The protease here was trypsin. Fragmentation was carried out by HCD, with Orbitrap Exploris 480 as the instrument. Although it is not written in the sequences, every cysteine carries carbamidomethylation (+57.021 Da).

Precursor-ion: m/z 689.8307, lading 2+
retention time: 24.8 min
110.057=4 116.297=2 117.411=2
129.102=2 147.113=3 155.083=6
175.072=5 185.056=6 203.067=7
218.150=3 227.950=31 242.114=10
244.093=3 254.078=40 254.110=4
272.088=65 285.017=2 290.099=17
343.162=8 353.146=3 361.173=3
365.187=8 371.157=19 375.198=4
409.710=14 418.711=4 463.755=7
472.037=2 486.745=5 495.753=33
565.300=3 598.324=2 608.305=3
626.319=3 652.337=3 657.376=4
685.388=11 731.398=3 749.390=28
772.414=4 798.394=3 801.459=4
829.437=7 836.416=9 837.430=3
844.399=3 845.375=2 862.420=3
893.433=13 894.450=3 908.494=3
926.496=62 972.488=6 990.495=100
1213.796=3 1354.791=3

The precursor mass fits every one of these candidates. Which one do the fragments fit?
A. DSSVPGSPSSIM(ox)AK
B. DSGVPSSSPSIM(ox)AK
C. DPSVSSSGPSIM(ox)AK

Pick A, DSSVPGSPSSIM(ox)AK.

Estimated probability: 99%
Marked peaks:
- y10, 990.50
- b3-H2O, 272.09
- y10-CH4SO, 926.50
- y10++, 495.75
- y7, 749.39
- b4-H2O, 371.16
- b3, 290.10
- y8-H2O++, 409.71
- y9, 893.43
- y7-CH4SO, 685.39
- internal-PGS, 242.11
- y8, 836.42
- y3, 365.19
- b2, 203.07
- y10-CH4SO++, 463.76
- y10-H2O, 972.49
- b2-H2O, 185.06
- internal-PG, 155.08
- y10-H2O++, 486.75
- a2, 175.07
- y7++, 375.20
- y8++, 418.71
- y1, 147.11
- y6, 652.34
- y5, 565.30
- y2, 218.15
- y1-H2O, 129.10